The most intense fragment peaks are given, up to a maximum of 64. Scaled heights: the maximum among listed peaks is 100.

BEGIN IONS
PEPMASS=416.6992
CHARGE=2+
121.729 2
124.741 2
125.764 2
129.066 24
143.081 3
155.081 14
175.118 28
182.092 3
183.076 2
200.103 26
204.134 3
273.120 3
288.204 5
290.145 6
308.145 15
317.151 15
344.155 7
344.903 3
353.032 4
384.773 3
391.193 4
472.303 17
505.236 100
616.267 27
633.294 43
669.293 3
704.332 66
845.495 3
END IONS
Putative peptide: GAAQNTDR (confidence 99%)
PTMs: none; Formula: C31H53N13O14; Calculated monoisotopic mass: 831.3835 Da; Precursor error: +0.4 ppm; Intensity explained: 85%; Bonds covered: 6 of 7; Measured neutral mass: 831.384 Da
Peak identities:
175.118 → y1
290.145 → y2
391.193 → y3
505.236 → y4
633.294 → y5
317.151 → y5++
704.332 → y6
129.066 → b2
200.103 → b3
273.120 → y2-NH3
616.267 → y5-NH3
308.145 → y5-H2O++
344.155 → y6-NH3++
182.092 → b3-H2O
143.081 → internal AA

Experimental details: The sample is from Arabidopsis thaliana. Experimental condition: strain: Col-0; extract: anti-YFP co-immunoprecipitate. Digestion: trypsin. Mass spectrometer used: Q Exactive. Charge deconvolution was applied to those fragments whose charge was readable.